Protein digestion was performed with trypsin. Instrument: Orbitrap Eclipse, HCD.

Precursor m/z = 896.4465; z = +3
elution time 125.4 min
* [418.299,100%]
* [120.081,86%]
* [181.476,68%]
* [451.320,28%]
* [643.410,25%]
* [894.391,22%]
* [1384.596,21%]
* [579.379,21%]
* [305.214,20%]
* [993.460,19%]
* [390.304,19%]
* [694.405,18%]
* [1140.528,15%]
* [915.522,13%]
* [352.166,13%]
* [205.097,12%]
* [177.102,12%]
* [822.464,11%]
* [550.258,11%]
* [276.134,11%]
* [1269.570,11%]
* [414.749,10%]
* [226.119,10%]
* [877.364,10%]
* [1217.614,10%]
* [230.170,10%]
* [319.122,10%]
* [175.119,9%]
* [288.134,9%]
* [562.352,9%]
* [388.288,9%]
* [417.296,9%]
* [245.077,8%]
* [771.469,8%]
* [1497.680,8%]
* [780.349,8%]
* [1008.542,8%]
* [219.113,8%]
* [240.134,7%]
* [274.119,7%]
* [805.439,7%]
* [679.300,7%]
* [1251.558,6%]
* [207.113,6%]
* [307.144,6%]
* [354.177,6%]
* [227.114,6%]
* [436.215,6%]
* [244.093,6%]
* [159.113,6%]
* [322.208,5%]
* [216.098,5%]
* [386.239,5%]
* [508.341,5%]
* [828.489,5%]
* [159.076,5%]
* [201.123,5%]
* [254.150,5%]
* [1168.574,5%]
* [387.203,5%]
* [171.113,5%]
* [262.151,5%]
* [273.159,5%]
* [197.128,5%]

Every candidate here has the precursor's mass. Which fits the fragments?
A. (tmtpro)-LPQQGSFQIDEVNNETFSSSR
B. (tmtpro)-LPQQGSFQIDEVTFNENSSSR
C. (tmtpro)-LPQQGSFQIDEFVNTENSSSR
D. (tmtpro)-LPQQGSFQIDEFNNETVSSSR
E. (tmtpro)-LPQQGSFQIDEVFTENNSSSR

C fits best. b and y ion matches: 12 for A, 14 for B, 17 for C, 13 for D and 14 for E.

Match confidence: 99%
Fragment annotation: 120.081 immonium F, 175.119 y1, 216.098 int(NT), 226.119 int(PQ), 244.093 int(EN), 245.077 int(DE), 262.151 y2, 276.134 int(FQ), 305.214 cleaved tag, 354.177 int(PQQ), 390.304 a1, 418.299 b1, 436.215 y4, 550.258 y5, 643.410 b3, 679.300 y6, 771.469 b4, 780.349 y7, 828.489 b5, 877.364 y8-17, 894.391 y8, 915.522 b6, 993.460 y9, 1140.528 y10, 1251.558 y11-18, 1269.570 y11, 1384.596 y12, 1497.680 y13